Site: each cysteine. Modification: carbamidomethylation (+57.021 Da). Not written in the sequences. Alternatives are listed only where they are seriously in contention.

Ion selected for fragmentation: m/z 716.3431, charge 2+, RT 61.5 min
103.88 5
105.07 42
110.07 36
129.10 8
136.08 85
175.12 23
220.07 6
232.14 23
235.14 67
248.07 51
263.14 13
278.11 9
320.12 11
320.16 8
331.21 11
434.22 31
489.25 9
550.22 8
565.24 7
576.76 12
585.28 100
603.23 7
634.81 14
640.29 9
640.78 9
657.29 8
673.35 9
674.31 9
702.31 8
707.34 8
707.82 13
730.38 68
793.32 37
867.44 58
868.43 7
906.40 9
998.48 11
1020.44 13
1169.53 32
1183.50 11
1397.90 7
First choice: YVGNMHGNEVVGR
Match confidence: near certain
Modified residues: none
Calculated monoisotopic mass: 1430.6725 Da
Error: -0.6 ppm
Share of listed intensity explained: 72%
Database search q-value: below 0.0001
Precursor neutral mass: 1430.672 Da
Annotation: 175.12 -> y1, 232.14 -> y2, 331.21 -> y3, 673.35 -> y6, 730.38 -> y7, 867.44 -> y8, 434.22 -> y8(2+), 998.48 -> y9, 1169.53 -> y11, 585.28 -> y11(2+), 634.81 -> y12(2+), 263.14 -> b2, 320.16 -> b3, 565.24 -> b5, 702.31 -> b6, 576.76 -> y11-NH3(2+), 1183.50 -> b11-NH3, 235.14 -> a2, 674.31 -> a6, 707.34 -> precursor-H2O(2+), 707.82 -> precursor-NH3(2+), 110.07 -> imm H, 136.08 -> imm Y

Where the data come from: The sample is from Trichoplax sp. H2. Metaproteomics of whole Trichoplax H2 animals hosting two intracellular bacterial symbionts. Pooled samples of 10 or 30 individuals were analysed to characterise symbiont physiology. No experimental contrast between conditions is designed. Experimental condition: material: whole animals. Enzyme used for proteolysis: trypsin. The instrument in this experiment was Q Exactive; ions were fragmented by HCD.